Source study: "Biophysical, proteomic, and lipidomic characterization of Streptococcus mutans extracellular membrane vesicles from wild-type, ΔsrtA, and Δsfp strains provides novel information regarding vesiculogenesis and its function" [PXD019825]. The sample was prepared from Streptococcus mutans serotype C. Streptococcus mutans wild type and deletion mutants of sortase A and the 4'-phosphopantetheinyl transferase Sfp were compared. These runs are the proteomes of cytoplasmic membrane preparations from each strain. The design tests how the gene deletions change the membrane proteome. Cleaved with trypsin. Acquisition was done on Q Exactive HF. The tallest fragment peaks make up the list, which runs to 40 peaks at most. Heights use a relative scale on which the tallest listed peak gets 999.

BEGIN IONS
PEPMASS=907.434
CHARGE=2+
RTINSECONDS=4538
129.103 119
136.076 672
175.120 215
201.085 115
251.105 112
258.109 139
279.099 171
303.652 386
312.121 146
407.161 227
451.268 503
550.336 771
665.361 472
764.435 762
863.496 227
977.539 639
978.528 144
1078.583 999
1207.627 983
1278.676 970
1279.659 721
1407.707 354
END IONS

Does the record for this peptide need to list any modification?
Modifications to report: none.

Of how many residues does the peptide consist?
Number of residues: 15.

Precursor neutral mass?
1812.853 Da; that is (m/z − 1.00728) times 2.

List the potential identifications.
YDQEAETNVVDVYIR (high)

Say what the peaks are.
175.120 y1 +R | 451.268 y3 +YI | 550.336 y4 +V | 665.361 y5 +D | 764.435 y6 +V | 863.496 y7 +V | 977.539 y8 +N | 1078.583 y9 +T | 1207.627 y10 +E | 1278.676 y11 +A | 1407.707 y12 +E | 279.099 b2 +YD | 407.161 b3 +Q | 251.105 a2 | 258.109 internal QE | 136.076 imm. Y